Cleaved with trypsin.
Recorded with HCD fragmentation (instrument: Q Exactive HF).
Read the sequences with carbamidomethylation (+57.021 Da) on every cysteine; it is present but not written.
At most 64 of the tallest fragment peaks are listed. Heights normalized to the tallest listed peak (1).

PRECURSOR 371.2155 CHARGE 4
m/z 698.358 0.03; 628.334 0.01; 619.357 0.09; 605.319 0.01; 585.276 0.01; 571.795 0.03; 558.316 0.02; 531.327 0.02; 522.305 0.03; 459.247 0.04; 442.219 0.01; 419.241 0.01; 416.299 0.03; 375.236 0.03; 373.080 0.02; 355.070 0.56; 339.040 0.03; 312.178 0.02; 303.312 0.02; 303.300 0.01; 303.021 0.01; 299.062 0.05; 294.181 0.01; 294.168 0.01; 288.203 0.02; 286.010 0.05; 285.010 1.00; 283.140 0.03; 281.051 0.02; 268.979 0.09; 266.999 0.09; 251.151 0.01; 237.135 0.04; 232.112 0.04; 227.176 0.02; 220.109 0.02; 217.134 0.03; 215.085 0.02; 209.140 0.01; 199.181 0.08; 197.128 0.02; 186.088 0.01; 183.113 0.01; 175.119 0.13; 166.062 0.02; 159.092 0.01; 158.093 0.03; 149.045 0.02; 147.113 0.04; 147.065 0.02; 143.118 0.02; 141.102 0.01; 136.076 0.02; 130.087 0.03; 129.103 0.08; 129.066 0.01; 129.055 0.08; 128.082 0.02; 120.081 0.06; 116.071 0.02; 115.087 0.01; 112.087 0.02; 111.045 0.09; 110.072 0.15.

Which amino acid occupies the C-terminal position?
Arginine, i.e. R.

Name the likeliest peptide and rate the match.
{"ILLANRNEVFHR": "very high, 99%"}

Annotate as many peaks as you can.
110.072 imm H, 175.119 y1, 199.181 a2, 120.081 imm F, 459.247 y3, 571.795 y9++, 158.093 y1-NH3, 558.316 y4, 227.176 b2, 312.178 y2, 112.087 imm R-NH3, 628.334 y10++, 442.219 y3-NH3, 294.168 y2-H2O

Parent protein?
Glutaryl-CoA dehydrogenase, mitochondrial (Gcdh, Q60759), residues 83 to 94.

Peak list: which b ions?
b2.

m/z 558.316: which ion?
You are looking at y4 at m/z 558.316, which corresponds to the last 4 residues (VFHR), charge 1+.

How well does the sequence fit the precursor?
The error is +4.5 ppm relative to the theoretical m/z of 371.2138.